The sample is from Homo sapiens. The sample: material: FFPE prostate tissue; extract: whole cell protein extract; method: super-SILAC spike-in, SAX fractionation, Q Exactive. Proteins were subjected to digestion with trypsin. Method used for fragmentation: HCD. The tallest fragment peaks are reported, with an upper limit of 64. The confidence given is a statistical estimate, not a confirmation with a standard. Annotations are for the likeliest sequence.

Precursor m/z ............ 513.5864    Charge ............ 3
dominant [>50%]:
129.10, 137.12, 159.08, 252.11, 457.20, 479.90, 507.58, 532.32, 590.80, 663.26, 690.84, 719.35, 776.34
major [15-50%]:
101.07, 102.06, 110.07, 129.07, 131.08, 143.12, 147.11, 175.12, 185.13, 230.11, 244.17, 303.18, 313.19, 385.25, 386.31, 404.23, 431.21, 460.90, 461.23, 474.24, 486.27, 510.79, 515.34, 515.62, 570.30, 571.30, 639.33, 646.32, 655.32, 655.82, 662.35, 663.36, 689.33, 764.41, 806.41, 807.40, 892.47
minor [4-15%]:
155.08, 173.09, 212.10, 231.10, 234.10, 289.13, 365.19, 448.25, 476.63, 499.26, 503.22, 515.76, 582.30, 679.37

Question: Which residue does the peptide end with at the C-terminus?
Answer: R, that is, arginine.

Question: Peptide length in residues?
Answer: It contains 13 residues.

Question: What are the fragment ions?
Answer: 175.12 [y1 +R], 303.18 [y2 +Q], 404.23 [y3 +T], 532.32 [y4 +K], 663.36 [y5 +M], 764.41 [y6 +T], 892.47 [y7 +Q], 510.79 [y8^2 +K], 590.80 [y9^2 +C(+57.02)], 655.32 [y10^2 +E], 690.84 [y11^2 +A], 460.90 [y11^3], 719.35 [y12^2 +G], 479.90 [y12^3], 159.08 [b2 +TG], 230.11 [b3 +A], 646.32 [y10-H2O^2], 212.10 [b3-H2O], 131.08 [a2], 507.58 [p-H2O^3], 129.07 [internal-GA], 289.13 [internal-C(+57.02)K], 101.07 [imm. Q], 102.06 [imm. E], 461.23 [y11^3+i], 655.82 [y10^2+i]

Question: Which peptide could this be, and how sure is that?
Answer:
1. TGAEC(+57.02)KQTMKTQR: 0.99